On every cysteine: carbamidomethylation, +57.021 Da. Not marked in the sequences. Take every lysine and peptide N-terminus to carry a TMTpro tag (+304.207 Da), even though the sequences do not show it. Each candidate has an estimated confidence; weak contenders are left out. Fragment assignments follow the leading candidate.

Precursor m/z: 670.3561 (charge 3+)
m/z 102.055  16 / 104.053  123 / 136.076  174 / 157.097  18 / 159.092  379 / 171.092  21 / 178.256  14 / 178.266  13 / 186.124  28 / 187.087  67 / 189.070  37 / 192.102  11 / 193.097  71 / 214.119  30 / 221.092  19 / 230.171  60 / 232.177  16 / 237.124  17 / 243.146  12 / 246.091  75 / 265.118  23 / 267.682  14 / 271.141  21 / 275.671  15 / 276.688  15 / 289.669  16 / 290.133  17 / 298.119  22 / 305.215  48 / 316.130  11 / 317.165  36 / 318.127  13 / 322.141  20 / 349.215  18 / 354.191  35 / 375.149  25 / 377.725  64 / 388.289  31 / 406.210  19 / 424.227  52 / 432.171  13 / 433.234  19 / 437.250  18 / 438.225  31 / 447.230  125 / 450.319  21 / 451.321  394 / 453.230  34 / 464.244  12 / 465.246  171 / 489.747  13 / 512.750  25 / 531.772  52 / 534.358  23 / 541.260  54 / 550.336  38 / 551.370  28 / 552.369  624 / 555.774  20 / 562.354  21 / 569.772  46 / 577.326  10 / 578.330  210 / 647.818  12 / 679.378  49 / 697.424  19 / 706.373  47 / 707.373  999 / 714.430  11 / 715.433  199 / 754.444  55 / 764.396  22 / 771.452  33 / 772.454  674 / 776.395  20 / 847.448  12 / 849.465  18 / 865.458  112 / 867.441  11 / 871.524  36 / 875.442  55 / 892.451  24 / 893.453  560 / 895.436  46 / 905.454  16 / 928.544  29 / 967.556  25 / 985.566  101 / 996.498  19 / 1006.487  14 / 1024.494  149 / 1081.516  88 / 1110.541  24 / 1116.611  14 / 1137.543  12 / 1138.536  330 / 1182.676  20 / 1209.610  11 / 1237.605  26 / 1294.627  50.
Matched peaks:
451.321 y1+ +K
552.369 y2+ +T
276.688 y2++
715.433 y3+ +Y
772.454 y4+ +G
871.524 y5+ +V
928.544 y6+ +G
985.566 y7+ +G
1116.611 y8+ +M
465.246 b1+ +C
578.330 b2+ +I
707.373 b3+ +E
893.453 b4+ +W
1024.494 b5+ +M
1081.516 b6+ +G
1138.536 b7+ +G
1237.605 b8+ +V
1294.627 b9+ +G
534.358 y2-H2O+
267.682 y2-H2O++
697.424 y3-H2O+
349.215 y3-H2O++
754.444 y4-H2O+
377.725 y4-H2O++
967.556 y7-H2O+
764.396 y11-NH3++
875.442 b4-H2O+
1006.487 b5-H2O+
437.250 a1+
550.336 a2+
679.378 a3+
865.458 a4+
996.498 a5+
1110.541 a7+
1209.610 a8+
157.097 internal-GV
189.070 internal-MG
193.097 internal-GY-CO
214.119 internal-GGV
221.092 internal-GY
237.124 internal-YT-CO
246.091 internal-MGG
265.118 internal-YT
271.141 internal-GGVG
290.133 internal-WM-CO
298.119 internal-EW-H2O
316.130 internal-EW
318.127 internal-WM
322.141 internal-GYT
375.149 internal-WMG
432.171 internal-WMGG
102.055 imm. E
104.053 imm. M
136.076 imm. Y
159.092 imm. W
305.215 cleaved tag
Sequence: CIEWMGGVGYTK - 0.99
Mods: only the fixed ones; Matched intensity: 84%; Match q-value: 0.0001; From protein: Short/branched chain specific acyl-CoA dehydrogenase, mitochondrial (Acadsb, Q9DBL1); Taxon: Mus musculus

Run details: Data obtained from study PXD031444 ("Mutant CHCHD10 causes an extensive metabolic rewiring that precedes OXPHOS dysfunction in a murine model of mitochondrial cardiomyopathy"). Taxonomy: Mus musculus. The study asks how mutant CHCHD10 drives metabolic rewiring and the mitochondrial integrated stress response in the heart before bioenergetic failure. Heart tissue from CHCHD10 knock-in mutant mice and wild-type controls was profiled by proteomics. Protease for the digest: trypsin. The fragmentation method was HCD, and the measurements were made on Orbitrap Fusion Lumos.